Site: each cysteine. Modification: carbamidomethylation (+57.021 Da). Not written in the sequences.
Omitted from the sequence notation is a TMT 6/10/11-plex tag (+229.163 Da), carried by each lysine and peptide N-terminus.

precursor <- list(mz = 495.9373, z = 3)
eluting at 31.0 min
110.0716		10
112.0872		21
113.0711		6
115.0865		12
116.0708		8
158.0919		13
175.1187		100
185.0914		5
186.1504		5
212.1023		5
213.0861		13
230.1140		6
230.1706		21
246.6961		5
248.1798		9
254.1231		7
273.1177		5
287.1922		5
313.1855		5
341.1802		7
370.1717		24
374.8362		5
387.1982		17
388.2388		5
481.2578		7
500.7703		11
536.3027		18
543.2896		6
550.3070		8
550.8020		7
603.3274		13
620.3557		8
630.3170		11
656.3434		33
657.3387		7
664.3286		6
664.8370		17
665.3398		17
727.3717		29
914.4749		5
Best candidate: GTTNRPSGVPDR
How sure: 0.99
Close rivals: none
PTMs: only the fixed ones
Theoretical neutral mass: 1484.7898 Da
Precursor mass error: +0.2 ppm
Intensity explained: 67%
Protein match: Ig lamda chain variable region (A0A6B9SED3)
Protein positions: 53-64
Organism: Bos taurus
Neutral mass: 1484.790 Da
Order taken from the database: T3-N4, P10-D11
Identified fragments: 112.0872: immonium R-NH3, 158.0919: y1-NH3, 175.1187: y1, 185.0914: int. PS, 213.0861: int. PD, 230.1706: cleaved tag, 273.1177: y2-NH3, 287.1922: b1, 341.1802: int. PSGV, 370.1717: y3-NH3, 387.1982: y3, 388.2388: b2, 500.7703: b8²⁺, 543.2896: y5, 550.3070: b9²⁺, 603.3274: b4, 630.3170: y6, 656.3434: b11²⁺, 727.3717: y7

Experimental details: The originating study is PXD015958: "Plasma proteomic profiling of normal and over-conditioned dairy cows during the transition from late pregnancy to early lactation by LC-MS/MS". Origin (species): Bos taurus. The study asks how the plasma proteome of dairy cows changes during the transition from late pregnancy to early lactation, and whether it differs between over-conditioned (high body condition score) and normal cows. Plasma from 5 cows per group at days -49, +7 and +21 relative to calving was measured by TMT 10plex quantitative proteomics, with a pooled internal standard in each plex. Experimental condition: strain: Holstein; material: blood plasma. Cleavage enzyme: trypsin. Data were collected on Q Exactive Plus.